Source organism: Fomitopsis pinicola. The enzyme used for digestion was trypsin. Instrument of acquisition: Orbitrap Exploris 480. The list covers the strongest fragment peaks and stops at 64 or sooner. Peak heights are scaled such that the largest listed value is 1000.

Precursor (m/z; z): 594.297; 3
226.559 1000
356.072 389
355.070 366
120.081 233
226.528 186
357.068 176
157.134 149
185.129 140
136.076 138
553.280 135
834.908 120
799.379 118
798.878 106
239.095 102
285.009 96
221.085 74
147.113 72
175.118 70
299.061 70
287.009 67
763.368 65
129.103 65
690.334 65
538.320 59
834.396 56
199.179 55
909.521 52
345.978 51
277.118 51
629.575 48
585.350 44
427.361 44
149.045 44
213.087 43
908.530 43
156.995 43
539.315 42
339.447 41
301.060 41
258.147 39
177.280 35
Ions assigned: 120.081 is imm F, 157.134 is a2, 185.129 is b2, 553.280 is y8^2, 799.379 is y13^2 13C, 798.878 is y13^2, 175.118 is y1, 763.368 is y12^2, 834.396 is y14^2
Interpretation: IAAFTGDWQFESPRR [highly likely, 90%]
PTMs: none; Formula: C81H117N23O23; Calculated mass: 1779.8693 Da; Share of listed intensity explained: 22%; Bonds covered: 5 of 14; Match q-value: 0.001; From protein: Carboxylic ester hydrolase (FOMPIDRAFT_1038943, S8DKC7); Protein positions: 421-435